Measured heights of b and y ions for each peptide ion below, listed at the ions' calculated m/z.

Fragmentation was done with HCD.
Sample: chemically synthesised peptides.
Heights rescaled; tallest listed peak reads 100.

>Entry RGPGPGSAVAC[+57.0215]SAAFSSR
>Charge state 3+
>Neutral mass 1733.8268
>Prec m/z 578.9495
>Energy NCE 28
175.119|4 = y1+
262.151|7 = y2+
305.159|8 = b7++
340.677|24 = b8++
349.183|23 = y3+
368.204|5 = b4+
390.212|36 = b9++
425.730|41 = b10++
443.198|18 = y8++
478.716|4 = y9++
496.251|54 = y4+
505.745|11 = b11++
522.278|3 = b6+
528.251|2 = y10++
549.261|7 = b12++
567.289|78 = y5+
584.780|8 = b13++
609.310|12 = b7+
620.299|6 = b14++
638.326|50 = y6+
680.347|100 = b8+
725.358|84 = y7+
779.416|65 = b9+
850.453|49 = b10+
885.388|75 = y8+
956.425|57 = y9+
1010.484|9 = b11+
1055.494|6 = y10+
1097.516|2 = b12+
//

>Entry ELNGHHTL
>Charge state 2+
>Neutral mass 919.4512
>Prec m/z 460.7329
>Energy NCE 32
132.102|75 = y1+
233.150|50 = y2+
243.134|33 = b2+
339.670|42 = y6++
370.208|100 = y3+
395.186|33 = b7++
564.289|33 = y5+
678.332|92 = y6+
791.416|36 = y7+
//

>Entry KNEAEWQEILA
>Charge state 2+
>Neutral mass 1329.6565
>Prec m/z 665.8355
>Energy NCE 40
203.139|89 = y2+
243.145|12 = b2+
372.188|20 = b3+
379.677|24 = b6++
443.225|21 = b4+
443.706|7 = b7++
508.228|11 = b8++
572.267|100 = b5+
758.347|54 = b6+
886.405|45 = b7+
1015.448|75 = b8+
1128.532|12 = b9+
//

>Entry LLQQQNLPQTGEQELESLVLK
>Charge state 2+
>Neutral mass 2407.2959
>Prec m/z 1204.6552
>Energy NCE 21
260.197|11 = y2+
359.265|11 = y3+
483.293|7 = b4+
559.381|7 = y5+
611.351|11 = b5+
688.424|7 = y6+
725.394|18 = b6+
838.478|100 = b7+
1027.542|11 = y18++
1058.609|4 = y9+
1063.589|4 = b9+
1091.571|14 = y19++
1164.637|7 = b10+
1187.652|4 = y10+
1244.673|11 = y11+
1345.721|7 = y12+
1570.832|86 = y14+
1683.916|7 = y15+
1797.959|7 = y16+
//

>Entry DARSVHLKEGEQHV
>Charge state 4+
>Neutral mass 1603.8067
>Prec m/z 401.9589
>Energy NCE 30
118.086|67 = y1+
187.071|17 = b2+
255.145|42 = y2+
333.670|83 = b6++
343.172|17 = b3+
346.189|17 = b9+++
359.521|92 = y9+++
365.196|33 = b10+++
383.204|25 = y3+
390.212|25 = b7++
413.706|33 = y7++
430.204|58 = b4+
454.259|17 = b8++
470.248|83 = y8++
473.588|17 = y12+++
496.583|83 = b13+++
518.780|17 = b9++
529.273|100 = b5+
538.778|67 = y9++
547.291|8 = b10++
569.268|33 = y5+
611.812|17 = b11++
666.332|42 = b6+
675.842|67 = b12++
698.310|33 = y6+
779.416|17 = b7+
826.405|17 = y7+
//

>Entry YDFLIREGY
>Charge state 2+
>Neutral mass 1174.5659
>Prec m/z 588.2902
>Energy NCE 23
182.081|11 = y1+
239.103|6 = y2+
279.098|70 = b2+
368.145|4 = y3+
426.166|51 = b3+
449.245|24 = y7++
497.753|5 = b8++
524.246|55 = y4+
539.250|25 = b4+
637.330|98 = y5+
652.334|10 = b5+
750.414|60 = y6+
808.435|12 = b6+
897.483|100 = y7+
937.478|7 = b7+
994.499|12 = b8+
1012.510|30 = y8+
//

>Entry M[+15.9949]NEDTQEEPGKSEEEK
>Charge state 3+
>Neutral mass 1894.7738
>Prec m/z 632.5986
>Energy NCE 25
147.113|7 = y1+
262.086|43 = b2+
276.155|24 = y2+
391.128|26 = b3+
452.225|69 = y8++
506.155|10 = b4+
516.746|21 = y9++
581.267|26 = y10++
607.203|7 = b5+
645.296|26 = y11++
695.820|43 = y12++
735.261|7 = b6+
753.334|100 = y13++
806.389|5 = y7+
810.820|12 = b14++
817.855|98 = y14++
864.304|12 = b7+
874.876|43 = y15++
903.442|31 = y8+
993.347|12 = b8+
1032.484|2 = y9+
//

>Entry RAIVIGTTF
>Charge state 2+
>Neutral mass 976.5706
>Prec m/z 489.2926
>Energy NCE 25
166.086|100 = y1+
267.134|99 = y2+
277.195|3 = b5++
305.705|4 = b6++
341.230|7 = b3+
356.229|7 = b7++
368.182|4 = y3+
406.753|1 = b8++
425.203|4 = y4+
440.298|36 = b4+
538.287|8 = y5+
553.382|69 = b5+
610.404|41 = b6+
637.356|1 = y6+
711.451|92 = b7+
812.499|86 = b8+
//